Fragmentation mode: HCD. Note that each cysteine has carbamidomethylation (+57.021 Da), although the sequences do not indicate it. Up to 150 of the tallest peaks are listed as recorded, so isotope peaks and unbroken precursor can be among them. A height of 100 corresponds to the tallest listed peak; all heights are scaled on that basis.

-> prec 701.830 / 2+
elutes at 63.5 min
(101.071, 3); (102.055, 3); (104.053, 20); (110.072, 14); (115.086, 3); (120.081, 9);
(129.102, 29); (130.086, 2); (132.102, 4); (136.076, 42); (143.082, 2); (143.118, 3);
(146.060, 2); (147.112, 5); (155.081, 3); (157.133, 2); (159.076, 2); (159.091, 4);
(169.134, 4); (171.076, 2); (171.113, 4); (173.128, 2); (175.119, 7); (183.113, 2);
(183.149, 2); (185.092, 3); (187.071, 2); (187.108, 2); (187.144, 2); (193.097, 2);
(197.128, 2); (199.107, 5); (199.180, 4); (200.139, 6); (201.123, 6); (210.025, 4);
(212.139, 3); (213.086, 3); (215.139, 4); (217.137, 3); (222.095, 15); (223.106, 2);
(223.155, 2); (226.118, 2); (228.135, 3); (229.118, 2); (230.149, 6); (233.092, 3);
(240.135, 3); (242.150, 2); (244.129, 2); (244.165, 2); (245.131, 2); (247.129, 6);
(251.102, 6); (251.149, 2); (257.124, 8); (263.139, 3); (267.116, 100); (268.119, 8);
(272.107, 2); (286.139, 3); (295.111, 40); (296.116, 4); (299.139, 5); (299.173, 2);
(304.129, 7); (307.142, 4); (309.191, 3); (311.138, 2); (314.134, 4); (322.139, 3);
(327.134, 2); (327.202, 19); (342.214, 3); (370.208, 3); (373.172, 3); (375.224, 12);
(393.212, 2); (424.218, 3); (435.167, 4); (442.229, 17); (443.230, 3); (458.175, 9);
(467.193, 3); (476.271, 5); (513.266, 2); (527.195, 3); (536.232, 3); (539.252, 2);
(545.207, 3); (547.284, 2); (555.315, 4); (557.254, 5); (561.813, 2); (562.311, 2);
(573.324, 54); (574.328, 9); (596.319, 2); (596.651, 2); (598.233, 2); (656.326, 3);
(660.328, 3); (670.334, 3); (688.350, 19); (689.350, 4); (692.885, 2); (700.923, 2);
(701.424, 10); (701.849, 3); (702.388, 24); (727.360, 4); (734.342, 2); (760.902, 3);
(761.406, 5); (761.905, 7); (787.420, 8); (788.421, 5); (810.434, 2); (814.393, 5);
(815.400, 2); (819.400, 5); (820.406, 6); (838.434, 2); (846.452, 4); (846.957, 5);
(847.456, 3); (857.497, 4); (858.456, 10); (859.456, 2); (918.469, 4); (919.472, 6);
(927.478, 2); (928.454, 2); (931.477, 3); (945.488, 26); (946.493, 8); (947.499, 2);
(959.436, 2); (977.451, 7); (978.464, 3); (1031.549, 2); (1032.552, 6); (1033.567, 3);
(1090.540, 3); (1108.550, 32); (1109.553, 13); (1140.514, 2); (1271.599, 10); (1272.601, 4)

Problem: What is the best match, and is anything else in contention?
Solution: MYYSAVDPTKDI - 99%

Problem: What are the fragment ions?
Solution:
104.053	Imm-M
132.102	y(1)
136.076	Imm-Y
143.118	AV-28 internal
159.076	SA internal
171.113	AV internal
185.092	DP-28 internal
199.107	PT internal
212.139	TK-18 internal
213.086	DP internal
223.106	YS-28 internal
229.118	y(2)-18
230.149	TK internal
233.092	YS-18 internal
244.129	KD internal
247.129	y(2)
251.102	YS internal
267.116	a(2)
268.119	a(2) 13C
286.139	AVD internal
295.111	b(2)
296.116	b(2) 13C
299.139	YY-28 internal
304.129	YSA-18 internal
309.191	PTK-18 internal
314.134	DPT internal
322.139	YSA internal
327.134	YY internal
327.202	PTK internal
373.172	SAVD internal
375.224	y(3)
442.229	DPTK internal
443.230	DPTK internal 13C
458.175	b(3)
476.271	y(4)
527.195	b(4)-18
545.207	b(4)
555.315	y(5)-18
573.324	y(5)
574.328	y(5) 13C
598.233	b(5)-18
670.334	y(6)-18
688.350	y(6)
689.350	y(6) 13C
787.420	y(7)
788.421	y(7) 13C
858.456	y(8)
859.456	y(8) 13C
927.478	y(9)-18
928.454	y(9)-17
945.488	y(9)
946.493	y(9) 13C
947.499	y(9) 13C2
1090.540	y(10)-18
1108.550	y(10)
1109.553	y(10) 13C

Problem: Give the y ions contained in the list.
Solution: y1, y2, y3, y4, y5, y6, y7, y8, y9 and y10.

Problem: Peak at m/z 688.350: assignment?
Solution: The peak at m/z 688.350 is y(6): the last 6 residues (DPTKDI), charge 1+.

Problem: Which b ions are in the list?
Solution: b2, b3 and b4.